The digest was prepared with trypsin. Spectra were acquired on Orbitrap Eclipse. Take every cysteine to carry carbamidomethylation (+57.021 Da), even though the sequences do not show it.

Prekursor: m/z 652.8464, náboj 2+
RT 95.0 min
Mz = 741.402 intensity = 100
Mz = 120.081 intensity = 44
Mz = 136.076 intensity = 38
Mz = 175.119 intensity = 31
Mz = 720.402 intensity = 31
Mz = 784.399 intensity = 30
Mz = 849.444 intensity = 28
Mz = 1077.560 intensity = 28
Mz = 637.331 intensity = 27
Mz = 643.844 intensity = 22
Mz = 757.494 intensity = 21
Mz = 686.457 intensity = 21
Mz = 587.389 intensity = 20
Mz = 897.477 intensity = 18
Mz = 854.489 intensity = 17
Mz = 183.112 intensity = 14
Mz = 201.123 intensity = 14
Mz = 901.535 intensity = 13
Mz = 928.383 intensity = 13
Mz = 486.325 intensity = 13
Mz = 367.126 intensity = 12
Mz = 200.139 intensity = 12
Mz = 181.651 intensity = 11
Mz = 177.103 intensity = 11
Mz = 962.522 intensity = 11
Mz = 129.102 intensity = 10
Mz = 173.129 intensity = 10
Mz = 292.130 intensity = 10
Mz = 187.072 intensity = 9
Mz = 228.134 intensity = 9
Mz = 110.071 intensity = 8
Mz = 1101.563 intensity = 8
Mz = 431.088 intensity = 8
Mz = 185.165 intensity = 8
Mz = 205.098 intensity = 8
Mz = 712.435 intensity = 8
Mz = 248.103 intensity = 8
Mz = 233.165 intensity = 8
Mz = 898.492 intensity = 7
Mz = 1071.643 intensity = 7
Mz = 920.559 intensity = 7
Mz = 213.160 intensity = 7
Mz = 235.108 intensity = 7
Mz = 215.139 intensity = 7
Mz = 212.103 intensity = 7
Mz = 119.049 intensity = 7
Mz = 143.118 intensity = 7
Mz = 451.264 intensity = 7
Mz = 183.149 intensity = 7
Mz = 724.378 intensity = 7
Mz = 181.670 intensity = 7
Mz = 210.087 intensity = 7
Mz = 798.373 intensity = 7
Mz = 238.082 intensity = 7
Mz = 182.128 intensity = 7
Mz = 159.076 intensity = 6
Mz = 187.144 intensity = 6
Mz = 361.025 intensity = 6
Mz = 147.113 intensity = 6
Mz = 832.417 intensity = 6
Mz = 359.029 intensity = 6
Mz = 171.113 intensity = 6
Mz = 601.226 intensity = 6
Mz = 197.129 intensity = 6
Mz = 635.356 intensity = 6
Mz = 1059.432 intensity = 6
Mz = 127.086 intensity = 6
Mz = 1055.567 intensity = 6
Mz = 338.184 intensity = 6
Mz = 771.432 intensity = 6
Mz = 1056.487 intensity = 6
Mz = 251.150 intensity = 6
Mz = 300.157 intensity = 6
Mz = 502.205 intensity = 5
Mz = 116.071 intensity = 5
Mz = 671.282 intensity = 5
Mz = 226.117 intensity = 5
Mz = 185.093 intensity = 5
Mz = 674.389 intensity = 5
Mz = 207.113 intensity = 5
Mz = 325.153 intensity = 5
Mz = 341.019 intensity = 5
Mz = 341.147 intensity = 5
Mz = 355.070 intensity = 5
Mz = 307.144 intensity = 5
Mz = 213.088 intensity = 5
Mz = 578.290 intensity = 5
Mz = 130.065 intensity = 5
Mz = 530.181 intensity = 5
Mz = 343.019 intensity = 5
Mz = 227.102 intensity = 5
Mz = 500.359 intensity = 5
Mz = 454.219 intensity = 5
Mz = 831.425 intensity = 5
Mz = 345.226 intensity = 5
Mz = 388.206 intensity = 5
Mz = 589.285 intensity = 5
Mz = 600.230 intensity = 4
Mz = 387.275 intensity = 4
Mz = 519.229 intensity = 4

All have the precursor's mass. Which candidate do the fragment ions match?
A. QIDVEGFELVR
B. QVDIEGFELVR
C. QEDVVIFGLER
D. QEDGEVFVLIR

B; QVDIEGFELVR.

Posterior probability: 0.99
Interpreted peaks: imm F = 120.081; y1 = 175.119; a2 = 200.139; b2 = 228.134; internal IEG = 300.157; b3-H2O = 325.153; y3 = 387.275; p-H2O^2 = 643.844; y6 = 720.402; y7-NH3 = 832.417; y7 = 849.444; y8 = 962.522; y9 = 1077.560
Probably mixed in: SHLMGEGEAM(+15.99)LFGEYIR (3+, m/z 652.64): b3 = 338.184; y3 = 451.264; y5 = 637.331; y6 = 784.399; y7 = 897.477